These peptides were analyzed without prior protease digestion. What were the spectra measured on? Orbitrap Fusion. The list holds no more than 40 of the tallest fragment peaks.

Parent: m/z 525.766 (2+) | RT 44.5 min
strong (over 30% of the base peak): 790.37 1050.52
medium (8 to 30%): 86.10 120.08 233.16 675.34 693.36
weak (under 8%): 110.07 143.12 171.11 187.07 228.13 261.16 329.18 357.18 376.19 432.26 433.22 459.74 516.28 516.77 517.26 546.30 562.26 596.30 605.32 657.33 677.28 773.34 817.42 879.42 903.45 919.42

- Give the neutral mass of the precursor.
  1049.517 Da, i.e. (m/z − 1.00728) × 2.

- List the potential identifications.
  {"FIDENGSRL": "confident, 99%"}

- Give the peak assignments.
  L/I immonium: 86.10
F immonium: 120.08
a2: 233.16
b2: 261.16
b3: 376.19
y4: 432.26
y5: 546.30
y6-H2O: 657.33
y6: 675.34
y7-NH3: 773.34
y7: 790.37
y8: 903.45
b8: 919.42
precursor: 1050.52

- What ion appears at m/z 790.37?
  The ion observed at m/z 790.37 is y7. It represents the last 7 residues (DENGSRL), charge 1+.

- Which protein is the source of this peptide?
  UDP-N-acetylhexosamine pyrophosphorylase (UAP1, Q16222), residues 440 to 448.

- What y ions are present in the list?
  y4, y5, y6, y7 and y8.

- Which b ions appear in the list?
  b2, b3 and b8.